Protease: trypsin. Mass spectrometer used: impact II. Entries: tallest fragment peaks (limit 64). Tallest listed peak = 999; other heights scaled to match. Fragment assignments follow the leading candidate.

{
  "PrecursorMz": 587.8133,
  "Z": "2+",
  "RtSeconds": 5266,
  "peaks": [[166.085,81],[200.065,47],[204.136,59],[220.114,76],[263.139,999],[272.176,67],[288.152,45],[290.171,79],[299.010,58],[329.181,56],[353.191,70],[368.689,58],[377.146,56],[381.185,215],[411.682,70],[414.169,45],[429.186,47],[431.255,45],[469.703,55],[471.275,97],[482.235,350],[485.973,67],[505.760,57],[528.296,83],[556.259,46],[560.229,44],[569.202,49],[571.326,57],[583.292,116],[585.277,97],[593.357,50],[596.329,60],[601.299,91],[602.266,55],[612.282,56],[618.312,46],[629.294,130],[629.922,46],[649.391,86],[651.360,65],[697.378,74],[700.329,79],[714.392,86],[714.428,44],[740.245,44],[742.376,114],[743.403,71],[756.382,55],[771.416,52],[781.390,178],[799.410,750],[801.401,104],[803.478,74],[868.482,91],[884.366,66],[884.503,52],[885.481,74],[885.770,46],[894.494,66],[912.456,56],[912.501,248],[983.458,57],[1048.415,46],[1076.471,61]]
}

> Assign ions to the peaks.
y2 263.139, b8 799.410, b5 482.235, b9 912.501, b4 381.185, b8-18 781.390, b6 629.294, b7 742.376, a7 714.392, y1 166.085, a4 353.191, b9-18 894.494, a8 771.416

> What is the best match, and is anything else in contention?
1. SGVHTFLGIPF 0.99

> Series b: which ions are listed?
b4, b5, b6, b7, b8 and b9.